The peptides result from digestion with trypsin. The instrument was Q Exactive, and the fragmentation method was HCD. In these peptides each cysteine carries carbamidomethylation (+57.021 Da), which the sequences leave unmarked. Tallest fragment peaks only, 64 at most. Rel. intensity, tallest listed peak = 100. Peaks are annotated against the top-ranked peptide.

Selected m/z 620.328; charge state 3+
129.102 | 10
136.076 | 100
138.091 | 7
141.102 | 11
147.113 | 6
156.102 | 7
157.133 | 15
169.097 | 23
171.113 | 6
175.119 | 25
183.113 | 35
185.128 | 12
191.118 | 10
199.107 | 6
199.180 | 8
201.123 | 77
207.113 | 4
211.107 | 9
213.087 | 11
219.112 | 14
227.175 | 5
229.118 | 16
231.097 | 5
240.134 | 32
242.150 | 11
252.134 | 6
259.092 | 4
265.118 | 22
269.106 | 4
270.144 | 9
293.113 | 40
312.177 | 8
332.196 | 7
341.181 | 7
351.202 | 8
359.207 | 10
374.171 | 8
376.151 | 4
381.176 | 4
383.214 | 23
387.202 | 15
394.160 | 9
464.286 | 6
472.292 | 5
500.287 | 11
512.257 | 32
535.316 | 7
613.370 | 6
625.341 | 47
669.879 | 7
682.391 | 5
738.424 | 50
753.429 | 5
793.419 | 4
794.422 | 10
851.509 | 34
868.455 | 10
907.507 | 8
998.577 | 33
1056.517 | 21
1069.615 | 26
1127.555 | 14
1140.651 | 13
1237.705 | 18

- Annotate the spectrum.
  [(175.119, "y1+"), (312.177, "y2+"), (383.214, "y3+"), (512.257, "y4+"), (625.341, "y5+"), (738.424, "y6+"), (851.509, "y7+"), (998.577, "y8+"), (1069.615, "y9+"), (535.316, "y9++"), (1140.651, "y10+"), (1237.705, "y11+"), (669.879, "y12++"), (229.118, "b2+"), (211.107, "b2-H2O+"), (374.171, "b3-H2O+"), (201.123, "a2+"), (141.102, "internal-PA-CO"), (169.097, "internal-PA"), (171.113, "internal-TP-CO"), (191.118, "internal-AF-CO"), (199.107, "internal-TP"), (199.180, "internal-LL-CO"), (213.087, "internal-ET-H2O"), (219.112, "internal-AF"), (227.175, "internal-LL"), (231.097, "internal-ET"), (240.134, "internal-PAA"), (252.134, "internal-TPA-H2O"), (265.118, "internal-YE-CO"), (270.144, "internal-TPA"), (293.113, "internal-YE"), (332.196, "internal-AFL"), (341.181, "internal-TPAA"), (376.151, "internal-YET-H2O"), (387.202, "internal-PAAF"), (394.160, "internal-YET"), (500.287, "internal-PAAFL"), (613.370, "internal-PAAFLL"), (136.076, "imm. Y")]

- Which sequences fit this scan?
  EVYETPAAFLLLEAHR
Estimated probability: 99%

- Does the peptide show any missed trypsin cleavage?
  No, none.

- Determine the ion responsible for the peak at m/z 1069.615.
  The peak at m/z 1069.615 is the ion y9+, which here means the last 9 residues (AFLLLEAHR), charge 1+.

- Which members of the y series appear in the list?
  y1, y2, y3, y4, y5, y6, y7, y8, y9, y10, y11 and y12.

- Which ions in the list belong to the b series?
  b2.